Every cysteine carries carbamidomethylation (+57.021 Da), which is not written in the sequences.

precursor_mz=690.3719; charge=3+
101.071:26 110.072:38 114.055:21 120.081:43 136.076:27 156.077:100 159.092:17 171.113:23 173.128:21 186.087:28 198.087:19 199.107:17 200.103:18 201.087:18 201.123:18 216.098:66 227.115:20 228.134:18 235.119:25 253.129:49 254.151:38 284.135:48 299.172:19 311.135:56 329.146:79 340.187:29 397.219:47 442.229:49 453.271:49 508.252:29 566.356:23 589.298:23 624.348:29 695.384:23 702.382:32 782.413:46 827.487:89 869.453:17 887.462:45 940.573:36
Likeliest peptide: TPVGSFLGQLSSLSAVQLGAH - 0.99
Precursor error: -0.7 ppm; Matched intensity: 56%; Bonds covered: 12 of 20; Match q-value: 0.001; Protein: acetyl-CoA C-acetyltransferase (NCU02571, Q7SHP4); Protein positions: 16-36; Protein's organism: Neurospora crassa; Cleavage: one end was not made by the enzyme; Stretches of unproven order: T1-P2, V3-S5, G8-Q9, L10-L13, V16-Q17
Ion assignments: immonium Q 101.071 | immonium H 110.072 | immonium F 120.081 | y1 156.077 | a2 171.113 | int. LS-CO 173.128 | int. GQ 186.087 | b2 199.107 | int. LS 201.123 | y2 227.115 | int. VQ 228.134 | int. PVG 254.151 | y3 284.135 | int. LGQ 299.172 | y4 397.219 | b5 442.229 | y5-NH3 508.252 | b6 589.298 | y6 624.348 | y7 695.384 | b7 702.382 | y8 782.413 | b9-H2O 869.453 | b9 887.462

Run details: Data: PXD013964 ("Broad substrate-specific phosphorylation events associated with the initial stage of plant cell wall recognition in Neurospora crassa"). Sample species: Neurospora crassa. Sample details: strain: FGSC 2489; genotype: wild type; medium: Vogel's salts, pre-grown on 2% sucrose; treatment: glucomannodextrins; dose: 2 mM; time: 2 minute. The protease used was trypsin. Instrument: Q Exactive.